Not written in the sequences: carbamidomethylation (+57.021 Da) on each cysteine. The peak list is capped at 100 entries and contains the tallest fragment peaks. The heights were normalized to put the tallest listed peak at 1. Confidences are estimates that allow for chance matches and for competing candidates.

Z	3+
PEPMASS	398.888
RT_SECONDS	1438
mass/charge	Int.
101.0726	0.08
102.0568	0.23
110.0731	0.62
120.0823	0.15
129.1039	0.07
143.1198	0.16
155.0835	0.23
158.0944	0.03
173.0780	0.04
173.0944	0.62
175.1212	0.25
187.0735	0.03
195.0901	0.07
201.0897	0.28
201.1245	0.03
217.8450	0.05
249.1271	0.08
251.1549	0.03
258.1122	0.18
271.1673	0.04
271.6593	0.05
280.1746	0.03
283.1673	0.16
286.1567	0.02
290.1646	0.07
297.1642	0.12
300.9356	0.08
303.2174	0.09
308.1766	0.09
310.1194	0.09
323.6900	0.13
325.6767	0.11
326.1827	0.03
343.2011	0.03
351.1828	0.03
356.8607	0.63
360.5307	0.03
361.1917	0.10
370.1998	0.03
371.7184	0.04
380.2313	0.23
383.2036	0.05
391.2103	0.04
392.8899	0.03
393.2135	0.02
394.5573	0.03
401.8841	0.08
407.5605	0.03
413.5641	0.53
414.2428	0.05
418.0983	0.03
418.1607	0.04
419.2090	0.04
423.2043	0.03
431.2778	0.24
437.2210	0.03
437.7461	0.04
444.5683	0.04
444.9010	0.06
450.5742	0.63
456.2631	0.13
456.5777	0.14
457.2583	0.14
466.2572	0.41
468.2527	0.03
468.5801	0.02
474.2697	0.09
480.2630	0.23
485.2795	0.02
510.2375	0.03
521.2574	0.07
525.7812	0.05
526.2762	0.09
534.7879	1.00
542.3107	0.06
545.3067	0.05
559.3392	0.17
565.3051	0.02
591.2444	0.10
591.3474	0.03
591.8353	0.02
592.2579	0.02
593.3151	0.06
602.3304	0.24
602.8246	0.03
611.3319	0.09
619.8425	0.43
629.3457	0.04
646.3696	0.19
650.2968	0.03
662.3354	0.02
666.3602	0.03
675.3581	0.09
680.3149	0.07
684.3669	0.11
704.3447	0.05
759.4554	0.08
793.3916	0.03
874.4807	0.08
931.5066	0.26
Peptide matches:
1. REIGHGALGER | 99%
Formula: C49H83N19O16 | Intensity explained: 18% | Bond coverage: 6 of 10 | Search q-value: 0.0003 | Observed mass: 1193.642 Da | Order taken from the database: R1-E2, I3-G4, L8-E10
Fragment ions:
175.1212	y1 +R
474.2697	y4 +LGE
545.3067	y5 +A
602.3304	y6 +G
370.1998	y7 2+ +H
286.1567	b2 +RE
456.2631	b4 +IG
593.3151	b5 +H
297.1642	b5 2+
325.6767	b6 2+ +G
361.1917	b7 2+ +A
158.0944	y1-NH3
704.3447	b7-NH3
392.8899	precursor-H2O 3+
393.2135	precursor-NH3 3+
102.0568	E immonium
110.0731	H immonium

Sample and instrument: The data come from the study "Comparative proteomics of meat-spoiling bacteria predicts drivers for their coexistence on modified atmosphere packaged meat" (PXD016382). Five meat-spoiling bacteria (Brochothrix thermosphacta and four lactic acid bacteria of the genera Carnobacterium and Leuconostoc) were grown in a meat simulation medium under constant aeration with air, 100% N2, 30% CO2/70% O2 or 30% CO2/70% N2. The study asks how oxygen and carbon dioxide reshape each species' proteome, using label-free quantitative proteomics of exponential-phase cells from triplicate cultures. Digestion of the proteins employed trypsin. Peptides were fragmented with HCD and the spectra were recorded on Q Exactive HF-X.